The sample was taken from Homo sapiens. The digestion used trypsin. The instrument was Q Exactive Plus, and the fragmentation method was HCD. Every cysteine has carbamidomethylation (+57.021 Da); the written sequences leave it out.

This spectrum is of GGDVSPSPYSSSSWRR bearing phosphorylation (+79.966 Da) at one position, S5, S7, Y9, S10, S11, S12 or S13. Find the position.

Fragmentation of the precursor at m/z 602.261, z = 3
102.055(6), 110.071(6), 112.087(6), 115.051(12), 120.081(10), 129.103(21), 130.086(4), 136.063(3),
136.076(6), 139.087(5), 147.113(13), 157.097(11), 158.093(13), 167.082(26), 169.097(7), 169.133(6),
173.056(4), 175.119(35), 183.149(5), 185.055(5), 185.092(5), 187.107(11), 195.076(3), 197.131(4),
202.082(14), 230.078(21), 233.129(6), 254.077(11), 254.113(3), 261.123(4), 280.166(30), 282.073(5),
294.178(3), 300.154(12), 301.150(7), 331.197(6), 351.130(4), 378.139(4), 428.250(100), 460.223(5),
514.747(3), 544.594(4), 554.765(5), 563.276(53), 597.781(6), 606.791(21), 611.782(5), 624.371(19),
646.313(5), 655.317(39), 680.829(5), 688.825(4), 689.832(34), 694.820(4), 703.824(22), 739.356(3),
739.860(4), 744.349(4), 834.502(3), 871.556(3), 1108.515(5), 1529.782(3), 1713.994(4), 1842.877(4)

The modification sits at S5, so the peptide is GGDVS[Phospho]PSPYSSSSWRR. y10^2+ at 606.791 and y11^2+ at 655.317: consistent with S5, not with S7. Looking at y9^2+ at 563.276, y10^2+ at 606.791 and y11^2+ at 655.317, the match is with S5, not with Y9. Placement on S5 fits y9^2+ at 563.276, y10^2+ at 606.791 and y11^2+ at 655.317; placement on S10 does not.

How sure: very high, 98%
Assignments: Imm-R-NH3 (112.087), b2 (115.051), Imm-Y (136.076), y1-NH3 (158.093), y1 (175.119), a3 (202.082), b3 (230.078), y8^2+ (514.747), y9-NH3^2+ (554.765), y9^2+ (563.276), y10-H2O^2+ (597.781), y10^2+ (606.791), y11-H2O^2+ (646.313), y11^2+ (655.317), y12-H3PO4^2+ (689.832), y13-H3PO4^2+ (739.356), y13-H3PO4^2+ 13C (739.860), y9-NH3 (1108.515)